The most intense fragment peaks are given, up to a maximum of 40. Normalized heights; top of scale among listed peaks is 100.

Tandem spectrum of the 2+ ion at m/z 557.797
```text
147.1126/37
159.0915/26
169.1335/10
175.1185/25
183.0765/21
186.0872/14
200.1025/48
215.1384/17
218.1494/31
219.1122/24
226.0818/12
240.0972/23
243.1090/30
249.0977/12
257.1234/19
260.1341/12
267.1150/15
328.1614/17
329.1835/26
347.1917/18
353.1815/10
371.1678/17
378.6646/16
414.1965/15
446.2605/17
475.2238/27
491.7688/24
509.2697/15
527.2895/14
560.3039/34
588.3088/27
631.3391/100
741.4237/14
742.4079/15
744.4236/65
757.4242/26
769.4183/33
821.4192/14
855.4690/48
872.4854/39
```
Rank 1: (carb)-AQQLANVEAK, 80%
Measured neutral mass: 1113.579 Da
Fragment ions:
y(1)	147.1126
y(2)	218.1494
y(3)	347.1917
y(4)	446.2605
y(5)	560.3039
y(6)	631.3391
y(7)	744.4236
y(8)	872.4854
b(2)	243.1090
b(3)	371.1678
y(3)-18	329.1835
y(9)-18(2+)	491.7688
b(2)-17	226.0818
AN internal	186.0872
QQ internal	257.1234
ANVE internal	414.1965

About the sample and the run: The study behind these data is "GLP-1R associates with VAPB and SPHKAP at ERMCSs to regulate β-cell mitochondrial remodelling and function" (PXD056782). Organism(s): Rattus norvegicus. Experimental condition: material: beta cell line (insulinoma cells); extract: anti-FLAG co-immunoprecipitate, on-bead tryptic digest. Enzyme: trypsin. MS2 spectra: HCD, acquired on Q Exactive.